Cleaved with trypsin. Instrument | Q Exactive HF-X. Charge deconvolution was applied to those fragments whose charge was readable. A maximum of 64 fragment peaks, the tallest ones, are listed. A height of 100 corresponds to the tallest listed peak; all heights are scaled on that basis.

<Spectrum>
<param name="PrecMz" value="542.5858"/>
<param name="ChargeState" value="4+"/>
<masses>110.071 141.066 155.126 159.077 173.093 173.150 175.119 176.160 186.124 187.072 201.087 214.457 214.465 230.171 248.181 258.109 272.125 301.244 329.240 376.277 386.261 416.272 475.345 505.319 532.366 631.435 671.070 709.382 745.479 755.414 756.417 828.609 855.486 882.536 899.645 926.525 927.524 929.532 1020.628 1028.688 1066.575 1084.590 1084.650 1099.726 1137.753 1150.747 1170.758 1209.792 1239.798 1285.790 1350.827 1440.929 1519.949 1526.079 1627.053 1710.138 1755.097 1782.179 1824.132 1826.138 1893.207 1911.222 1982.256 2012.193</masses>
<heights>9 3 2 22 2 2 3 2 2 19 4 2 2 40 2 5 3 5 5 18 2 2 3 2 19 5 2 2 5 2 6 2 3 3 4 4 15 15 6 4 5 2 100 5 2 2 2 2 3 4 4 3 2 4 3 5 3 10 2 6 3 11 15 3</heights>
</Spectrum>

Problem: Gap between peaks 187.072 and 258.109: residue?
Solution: A difference of 71.037 is observed; it matches alanine (A), residue mass 71.037.

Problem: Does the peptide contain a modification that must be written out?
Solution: The answer is yes: a TMT 6/10/11-plex tag on K7, a TMT 6/10/11-plex tag on K8 and a TMT 6/10/11-plex tag on K14.

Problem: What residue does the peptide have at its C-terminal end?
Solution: Lysine [K].

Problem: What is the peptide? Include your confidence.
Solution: DAAEAIK[TMT6plex]K[TMT6plex]HNVGVK[TMT6plex]
Conf.: high

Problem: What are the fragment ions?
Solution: [(230.171, "tag ion"), (159.077, "a2+"), (187.072, "b2+"), (532.366, "y3+"), (376.277, "y1+"), (110.071, "immonium H"), (258.109, "b3+"), (1710.138, "y9+"), (745.479, "y5+"), (631.435, "y4+"), (899.645, "internal AIK[TMT6plex]K[TMT6plex]"), (1285.790, "b8+"), (475.345, "y2+"), (882.536, "y6+"), (1239.798, "y7+"), (272.125, "internal AAE"), (1893.207, "y11-NH3+"), (828.609, "internal IK[TMT6plex]K[TMT6plex]")]

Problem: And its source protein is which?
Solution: Isocitrate dehydrogenase [NADP] cytoplasmic (IDH1, O75874), residues 59 to 72.

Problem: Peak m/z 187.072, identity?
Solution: The signal at m/z 187.072 corresponds to b2+, namely the first 2 residues (DA), charge 1+.

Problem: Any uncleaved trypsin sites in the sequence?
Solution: The peptide has 2, after K7 and K8.